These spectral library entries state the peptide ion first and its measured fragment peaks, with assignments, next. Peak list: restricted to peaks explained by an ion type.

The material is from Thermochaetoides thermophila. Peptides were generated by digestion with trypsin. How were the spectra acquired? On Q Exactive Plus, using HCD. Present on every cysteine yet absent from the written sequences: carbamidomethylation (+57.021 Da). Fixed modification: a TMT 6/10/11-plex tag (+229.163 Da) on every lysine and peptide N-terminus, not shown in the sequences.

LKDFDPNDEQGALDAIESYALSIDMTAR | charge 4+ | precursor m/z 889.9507
136.075 <34.4> imm(Y)
157.133 <6.6> int(AL-CO)
175.118 <8.3> y1
185.128 <6.6> int(AL)
223.107 <4.4> int(SY-CO)
229.118 <8.4> int(LD)
230.169 <8.1> cleaved tag
243.133 <6.1> int(IE)
246.155 <6.1> y2
251.102 <4.4> int(SY)
300.155 <12.6> int(ALD)
322.139 <4.0> int(SYA)
347.202 <7.9> y3
357.176 <8.8> int(GALD)
408.271 <6.0> b3++
478.243 <30.2> y4
481.807 <5.3> b4++
539.320 <46.1> b5++
593.270 <26.4> y5
644.868 <18.1> b7++
702.380 <41.8> b8++
706.354 <31.0> y6
766.902 <46.0> b9++
793.386 <82.7> y7
815.539 <9.3> b3
830.932 <53.6> b10++
850.431 <6.6> b11-H2O++
850.934 <9.4> b11-NH3++
859.442 <53.7> b11++
885.956 <8.1> b12-H2O++
886.446 <12.2> b12-NH3++
894.961 <100.0> b12++
906.470 <61.9> y8
951.502 <23.4> b13++
977.506 <59.8> y9
1000.504 <6.8> b14-NH3++
1009.015 <82.7> b14++
1036.028 <3.6> b15-NH3++
1036.525 <5.7> b15-NH3++ isotope
1044.535 <89.5> b15++
1077.632 <28.7> b5
1101.076 <15.4> b16++
1140.569 <24.3> y10
1165.592 <7.0> b17++
1200.106 <17.0> b18-H2O++
1227.601 <27.7> y11
1338.633 <4.6> y12-H2O
1356.643 <25.9> y12
Estimated probability: 99%

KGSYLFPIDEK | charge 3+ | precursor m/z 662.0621
120.081 <9.6> imm(F)
136.075 <2.9> imm(Y)
183.149 <13.8> int(PI-CO)
211.144 <5.4> int(PI)
230.170 <20.7> cleaved tag
245.128 <1.9> int(FP)
326.170 <4.4> int(PID)
366.243 <8.3> b3++
376.275 <19.3> y1
415.744 <22.8> y5++
447.775 <37.9> b4++
455.213 <1.7> int(PIDE)
487.307 <2.8> y2-H2O
489.279 <7.0> y6++
504.317 <94.5> b5++
577.851 <88.6> b6++
587.426 <3.0> b1
620.345 <50.1> y3
626.380 <4.2> b7++
656.056 <5.7> precursor-H2O+++
682.920 <5.5> b8++
731.482 <3.3> b3
731.921 <3.7> b9-NH3++
732.424 <4.3> b9-NH3++ isotope
733.429 <23.2> y4
740.433 <10.0> b9++
804.955 <2.8> b10++
812.475 <2.3> y5-H2O
830.482 <100.0> y5
866.551 <4.6> a4
894.544 <12.7> b4
977.550 <16.8> y6
1007.629 <22.8> b5
1090.634 <3.3> y7
1126.702 <5.8> a6
1154.696 <20.9> b6
Estimated probability: 99%

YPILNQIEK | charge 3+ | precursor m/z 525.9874
101.070 <1.8> imm(Q)
136.075 <1.9> imm(Y)
228.133 <7.3> int(LN)
230.169 <12.6> cleaved tag
243.108 <8.2> int(NQ)
244.157 <2.6> y2-H2O++
356.192 <2.7> int(LNQ)
364.726 <3.9> y4-H2O++
365.237 <5.7> a1
376.274 <39.6> y1
393.232 <27.7> b1
487.306 <17.1> y2-H2O
490.284 <8.4> b2
505.316 <100.0> y2
566.326 <1.2> int(PILNQ)
575.373 <11.2> a3
603.368 <93.9> b3
618.400 <38.4> y3
688.457 <4.3> a4
716.452 <47.2> b4
728.450 <2.0> y4-H2O
729.433 <7.8> y4-NH3
746.458 <7.8> y4
802.499 <1.7> a5
830.495 <22.2> b5
843.475 <2.4> y5-NH3
860.504 <4.2> y5
930.557 <2.7> a6
941.526 <6.9> b6-NH3
958.552 <15.7> b6
Estimated probability: 99%